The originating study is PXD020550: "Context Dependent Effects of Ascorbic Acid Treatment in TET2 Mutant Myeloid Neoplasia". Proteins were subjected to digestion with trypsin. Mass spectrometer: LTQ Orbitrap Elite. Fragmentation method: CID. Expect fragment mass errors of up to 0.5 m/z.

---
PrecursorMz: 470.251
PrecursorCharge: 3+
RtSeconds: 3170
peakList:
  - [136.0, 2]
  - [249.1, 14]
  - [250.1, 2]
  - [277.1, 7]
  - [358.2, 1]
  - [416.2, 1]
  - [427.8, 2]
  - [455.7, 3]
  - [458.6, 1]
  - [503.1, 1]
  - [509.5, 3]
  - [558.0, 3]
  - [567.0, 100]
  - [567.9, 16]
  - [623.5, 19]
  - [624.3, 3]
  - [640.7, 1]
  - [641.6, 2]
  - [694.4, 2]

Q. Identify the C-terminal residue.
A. Lysine (K)

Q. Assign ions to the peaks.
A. 249.1 a2, 277.1 b2, 509.5 y8++, 558.0 y9-H2O++, 567.0 y9++, 623.5 y10++, 694.4 y5

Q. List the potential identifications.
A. YLDSVHFFRPK (0.99)

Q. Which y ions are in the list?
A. y5, y8, y9 and y10.

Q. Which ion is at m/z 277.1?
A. m/z 277.1 is assigned as b2, that is, the first 2 residues (YL), charge 1+.

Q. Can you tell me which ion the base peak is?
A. m/z 567.0 is assigned as y9++, that is, the last 9 residues (DSVHFFRPK), charge 2+.

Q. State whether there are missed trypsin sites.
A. None were missed.